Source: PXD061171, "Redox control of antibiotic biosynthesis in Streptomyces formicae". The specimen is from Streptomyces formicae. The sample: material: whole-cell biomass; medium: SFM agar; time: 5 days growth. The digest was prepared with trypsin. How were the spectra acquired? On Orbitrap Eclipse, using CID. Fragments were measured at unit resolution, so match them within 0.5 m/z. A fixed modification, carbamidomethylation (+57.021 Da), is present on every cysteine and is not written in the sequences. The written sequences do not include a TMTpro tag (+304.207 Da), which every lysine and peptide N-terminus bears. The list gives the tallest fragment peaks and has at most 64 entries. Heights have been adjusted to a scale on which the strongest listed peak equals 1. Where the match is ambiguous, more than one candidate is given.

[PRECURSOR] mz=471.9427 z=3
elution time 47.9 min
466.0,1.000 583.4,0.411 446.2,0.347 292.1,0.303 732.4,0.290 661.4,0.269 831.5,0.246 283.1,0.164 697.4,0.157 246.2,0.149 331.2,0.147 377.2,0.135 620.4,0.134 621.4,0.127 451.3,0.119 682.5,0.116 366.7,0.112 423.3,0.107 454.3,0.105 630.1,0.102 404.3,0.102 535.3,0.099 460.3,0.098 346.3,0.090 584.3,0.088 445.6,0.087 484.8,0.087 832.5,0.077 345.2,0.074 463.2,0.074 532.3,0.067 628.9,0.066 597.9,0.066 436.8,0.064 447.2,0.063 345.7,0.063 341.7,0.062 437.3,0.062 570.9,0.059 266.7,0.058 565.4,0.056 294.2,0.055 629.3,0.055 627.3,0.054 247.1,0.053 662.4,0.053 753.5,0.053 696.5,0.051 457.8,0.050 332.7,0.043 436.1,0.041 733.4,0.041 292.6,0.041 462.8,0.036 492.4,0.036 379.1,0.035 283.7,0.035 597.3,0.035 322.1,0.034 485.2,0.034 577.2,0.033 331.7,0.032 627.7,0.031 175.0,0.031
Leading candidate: VQEAVHTAVR
P(correct): 0.99
PTMs: only the fixed ones; Precursor error: +0.2 ppm; Intensity explained: 60%; Protein: Transcriptional regulator, TetR family (KY5_0128c, A0A291Q0W9); Position in protein: 11-20; Organism: Streptomyces formicae; Precursor neutral mass: 1412.806 Da
What each peak is:
- precursor-H2O+++, 466.0
- y(5)+, 583.4
- y(4)+, 446.2
- y(5)++, 292.1
- b(4)+, 732.4
- b(3)+, 661.4
- b(5)+, 831.5
- y(7)++, 377.2
- b(9)++, 620.4
- y(6)+, 682.5
- b(1)+, 404.3
- b(7)++, 535.3
- y(5)+ M+1, 584.3
- b(6)++, 484.8
- b(5)+ M+1, 832.5
- y(3)+, 345.2
- b(2)+, 532.3
- y(4)+ M+1, 447.2
- y(6)++, 341.7
- b(8)++, 570.9
- y(5)-H2O+, 565.4
- b(3)+ M+1, 662.4
- y(7)+, 753.5
- b(4)+ M+1, 733.4